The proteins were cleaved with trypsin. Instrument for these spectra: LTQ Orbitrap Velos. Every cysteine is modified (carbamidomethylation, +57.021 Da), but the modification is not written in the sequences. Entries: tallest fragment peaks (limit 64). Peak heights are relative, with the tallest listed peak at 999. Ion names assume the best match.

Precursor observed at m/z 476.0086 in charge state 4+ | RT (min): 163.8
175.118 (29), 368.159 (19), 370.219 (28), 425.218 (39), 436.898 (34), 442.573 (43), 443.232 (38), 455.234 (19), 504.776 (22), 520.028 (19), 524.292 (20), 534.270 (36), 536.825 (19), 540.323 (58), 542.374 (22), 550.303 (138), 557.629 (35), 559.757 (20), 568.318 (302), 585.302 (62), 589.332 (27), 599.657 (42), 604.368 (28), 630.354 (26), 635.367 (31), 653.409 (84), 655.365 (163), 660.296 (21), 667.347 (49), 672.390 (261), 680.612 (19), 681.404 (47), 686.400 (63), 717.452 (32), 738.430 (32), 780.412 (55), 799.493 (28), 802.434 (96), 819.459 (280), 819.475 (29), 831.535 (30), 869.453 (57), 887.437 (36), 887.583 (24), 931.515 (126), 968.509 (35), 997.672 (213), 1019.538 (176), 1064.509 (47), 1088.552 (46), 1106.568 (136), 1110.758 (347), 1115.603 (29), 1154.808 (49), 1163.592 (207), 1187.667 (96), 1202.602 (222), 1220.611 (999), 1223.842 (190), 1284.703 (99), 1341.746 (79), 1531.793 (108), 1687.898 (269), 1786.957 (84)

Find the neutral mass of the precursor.
1900.005 Da, from (m/z − 1.00728) × 4.

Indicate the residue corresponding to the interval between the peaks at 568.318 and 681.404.
Observed 113.086, residue mass 113.084, matched to leucine or isoleucine (L/I).

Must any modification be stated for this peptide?
No, nothing to report.

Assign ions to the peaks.
* 175.12 = y1 +R
* 672.39 = y5
* 819.46 = y6 +F
* 1019.54 = y8 +AE
* 1106.57 = y9 +S
* 1163.59 = y10 +G
* 1220.61 = y11 +G
* 667.35 = y12^2+ +L
* 1531.79 = y14 +PT
* 1687.90 = y15 +R
* 1786.96 = y16 +V
* 370.22 = b3 +NVR
* 568.32 = b5 +PT
* 681.40 = b6 +L
* 655.37 = y5-17
* 802.43 = y6-17
* 1088.55 = y9-18
* 1202.60 = y11-18
* 550.30 = b5-18
* 540.32 = a5
* 653.41 = a6

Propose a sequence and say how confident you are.
NVRPTLGGSAEFPFPRR, 99%

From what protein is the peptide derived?
Lipoxygenase (LOC112292633, A9U1H4), residues 271 to 287.

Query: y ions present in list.
y1, y5, y6, y8, y9, y10, y11, y12, y14, y15 and y16.

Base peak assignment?
That peak, m/z 1220.611, is y11: the last 11 residues (GGSAEFPFPRR), charge 1+.

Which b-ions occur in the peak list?
b3, b5 and b6.